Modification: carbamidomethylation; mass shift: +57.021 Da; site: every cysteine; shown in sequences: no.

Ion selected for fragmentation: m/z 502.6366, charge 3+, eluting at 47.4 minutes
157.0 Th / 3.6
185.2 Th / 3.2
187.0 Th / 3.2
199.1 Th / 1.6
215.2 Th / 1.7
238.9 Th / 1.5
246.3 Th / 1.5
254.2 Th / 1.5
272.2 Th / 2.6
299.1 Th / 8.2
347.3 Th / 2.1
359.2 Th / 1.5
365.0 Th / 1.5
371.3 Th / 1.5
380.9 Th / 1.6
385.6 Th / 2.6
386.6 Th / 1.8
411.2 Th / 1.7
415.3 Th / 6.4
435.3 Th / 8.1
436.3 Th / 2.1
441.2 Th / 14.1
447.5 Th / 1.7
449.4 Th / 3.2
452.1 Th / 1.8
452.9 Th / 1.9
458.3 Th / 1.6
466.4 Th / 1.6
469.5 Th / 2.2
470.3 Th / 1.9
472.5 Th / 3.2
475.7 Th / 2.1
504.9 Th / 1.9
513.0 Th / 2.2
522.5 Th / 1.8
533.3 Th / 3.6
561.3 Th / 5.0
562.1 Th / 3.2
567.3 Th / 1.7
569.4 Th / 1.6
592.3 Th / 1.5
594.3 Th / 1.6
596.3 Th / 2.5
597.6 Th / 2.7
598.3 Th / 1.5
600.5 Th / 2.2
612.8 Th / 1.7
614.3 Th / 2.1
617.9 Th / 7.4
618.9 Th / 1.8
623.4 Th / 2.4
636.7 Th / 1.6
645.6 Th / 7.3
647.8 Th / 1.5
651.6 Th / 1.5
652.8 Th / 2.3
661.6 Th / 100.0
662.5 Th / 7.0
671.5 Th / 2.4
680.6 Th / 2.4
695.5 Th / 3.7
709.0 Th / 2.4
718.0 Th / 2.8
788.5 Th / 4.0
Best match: ALSLLKKEFELSK - near certain
Mods: none | Precursor error: +1.0 ppm | Share of listed intensity explained: 51% | Backbone bonds with an ion: 7 of 12 | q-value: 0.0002 | Protein: Lon protease homolog, mitochondrial (LONP1, A0A8D1J7Z7) | Position in protein: 362-374 | Species: Sus scrofa | Measured neutral mass: 1504.888 Da | Residues the ladder does not order: L4-K6, K7-E8, F9-E10, L11-S12
Ion assignments: 185.2: b2, 272.2: b3, 347.3: y3, 435.3: y11-H2O+++, 441.2: y7++, 617.9: y10++, 623.4: y5, 661.6: y11++, 680.6: b12++, 718.0: y12++

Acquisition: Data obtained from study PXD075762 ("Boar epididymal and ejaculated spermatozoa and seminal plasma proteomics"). The sample material stems from Sus scrofa domesticus. Experimental condition: strain: Pietrain; material: ejaculated spermatozoa; health: mature fertile; fraction: gel band 3; extract: SDS extraction, SDS-PAGE in-gel tryptic digest. Digestion was done with trypsin. Acquisition details: instrument LTQ Orbitrap Velos, fragmentation CID. Fragment tolerance: 0.5 m/z.